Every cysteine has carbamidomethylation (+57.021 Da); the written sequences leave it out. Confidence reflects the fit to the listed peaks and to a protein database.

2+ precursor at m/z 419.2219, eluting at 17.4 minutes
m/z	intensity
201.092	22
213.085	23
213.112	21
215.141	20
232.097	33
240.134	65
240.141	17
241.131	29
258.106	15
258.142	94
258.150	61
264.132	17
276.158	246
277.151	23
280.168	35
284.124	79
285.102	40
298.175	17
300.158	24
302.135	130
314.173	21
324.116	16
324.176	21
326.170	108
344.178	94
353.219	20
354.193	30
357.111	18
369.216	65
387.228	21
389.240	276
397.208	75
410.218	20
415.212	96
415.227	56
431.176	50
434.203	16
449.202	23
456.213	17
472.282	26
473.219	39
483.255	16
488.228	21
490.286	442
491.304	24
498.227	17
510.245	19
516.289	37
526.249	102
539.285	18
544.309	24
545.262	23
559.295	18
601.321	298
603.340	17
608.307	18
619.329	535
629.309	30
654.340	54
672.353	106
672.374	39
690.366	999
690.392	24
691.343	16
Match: FAETLEK
How sure: 99%
Chemical formula: C38H60N8O13
Precursor mass error: +1.5 ppm
Cleavages seen: 5 of 6
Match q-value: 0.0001
Source protein: Isocitrate dehydrogenase [NADP] (BruAb1_1204, Q57CU2)
Taxon: Brucella abortus
Measured neutral mass: 836.429 Da
Fragment ions:
258.14	y2-H2O
276.16	y2
284.12	internal-AET-H2O
302.14	internal-AET
326.17	internal-ETL-H2O
344.18	internal-ETL
389.24	y3
410.22	parent-H2O++
449.20	b4
490.29	y4
601.32	y5-H2O
619.33	y5
672.35	y6-H2O
690.37	y6

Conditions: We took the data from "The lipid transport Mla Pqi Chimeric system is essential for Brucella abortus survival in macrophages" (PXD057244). Organism: Brucella abortus. Proteolysis was carried out with trypsin. Source instrument: timsTOF Pro.